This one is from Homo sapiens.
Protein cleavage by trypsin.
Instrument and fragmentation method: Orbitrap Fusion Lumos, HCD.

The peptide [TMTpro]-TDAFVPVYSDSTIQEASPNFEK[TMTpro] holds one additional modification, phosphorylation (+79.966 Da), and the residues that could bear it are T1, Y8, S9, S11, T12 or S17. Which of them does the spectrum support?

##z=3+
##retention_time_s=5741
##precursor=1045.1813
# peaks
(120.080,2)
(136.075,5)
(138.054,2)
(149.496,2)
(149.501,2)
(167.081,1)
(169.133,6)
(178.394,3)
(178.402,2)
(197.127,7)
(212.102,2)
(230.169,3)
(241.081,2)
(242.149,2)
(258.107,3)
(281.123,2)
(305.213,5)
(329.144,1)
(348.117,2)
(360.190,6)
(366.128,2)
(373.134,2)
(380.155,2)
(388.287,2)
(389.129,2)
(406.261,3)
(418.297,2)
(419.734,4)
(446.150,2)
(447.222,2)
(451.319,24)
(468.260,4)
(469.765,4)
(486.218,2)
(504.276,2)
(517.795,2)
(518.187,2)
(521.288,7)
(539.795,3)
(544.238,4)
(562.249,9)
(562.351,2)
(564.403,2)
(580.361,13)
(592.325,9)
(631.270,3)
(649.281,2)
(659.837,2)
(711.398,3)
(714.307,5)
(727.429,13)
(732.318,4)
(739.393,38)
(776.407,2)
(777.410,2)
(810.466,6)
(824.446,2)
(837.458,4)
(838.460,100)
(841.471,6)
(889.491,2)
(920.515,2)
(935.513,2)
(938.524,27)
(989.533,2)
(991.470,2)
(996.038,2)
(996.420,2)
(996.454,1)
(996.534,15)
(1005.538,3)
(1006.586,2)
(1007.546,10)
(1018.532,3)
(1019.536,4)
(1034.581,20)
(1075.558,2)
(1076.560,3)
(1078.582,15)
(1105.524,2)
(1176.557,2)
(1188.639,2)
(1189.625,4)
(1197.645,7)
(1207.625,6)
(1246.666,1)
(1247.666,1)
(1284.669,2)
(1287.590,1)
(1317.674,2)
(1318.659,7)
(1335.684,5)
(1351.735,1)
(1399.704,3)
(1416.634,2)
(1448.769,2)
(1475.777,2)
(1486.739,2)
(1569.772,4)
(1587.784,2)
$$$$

The modified site is S17, giving [TMTpro]-TDAFVPVYSDSTIQEAS[Phospho]PNFEK[TMTpro]. The evidence from y6 at 1105.524, y7 at 1176.557 and b12 at 1587.784 fits S17 and not T12. The fragment evidence, y6 at 1105.524, y7 at 1176.557 and b12 at 1587.784, agrees with S17 but not with S11. A modification at S17 accounts for y6 at 1105.524, y7 at 1176.557 and b10 at 1399.704, whereas one at S9 does not.

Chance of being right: 0.99
Explained peaks: 451.319 = y1, 580.361 = y2, 727.429 = y3, 841.471 = y4, 938.524 = y5, 469.765 = y5²⁺, 1105.524 = y6, 1176.557 = y7, 406.261 = b1, 521.288 = b2, 592.325 = b3, 739.393 = b4, 838.460 = b5, 935.513 = b6, 1034.581 = b7, 1197.645 = b8, 1284.669 = b9, 1399.704 = b10, 1486.739 = b11, 1587.784 = b12, 562.351 = y2-H2O, 824.446 = y4-NH3, 920.515 = y5-H2O, 1007.546 = y6-H3PO4, 504.276 = y6-H3PO4²⁺, 1078.582 = y7-H3PO4, 539.795 = y7-H3PO4²⁺, 1207.625 = y8-H3PO4, 1287.590 = y8-H2O, 1335.684 = y9-H3PO4, 1416.634 = y9-NH3, 1448.769 = y10-H3PO4, 1569.772 = b12-H2O, 711.398 = a4, 810.466 = a5, 1006.586 = a7, 169.133 = int. VP-CO, 197.127 = int. VP, 212.102 = int. PN, 242.149 = int. IQ, 258.107 = int. QE, 329.144 = int. QEA, 348.117 = int. YSD-H2O, 360.190 = int. PVY, 366.128 = int. YSD, 447.222 = int. PVYS, 562.249 = int. PVYSD, 649.281 = int. PVYSDS, 120.080 = imm(F), 136.075 = imm(Y), 305.213 = tag ion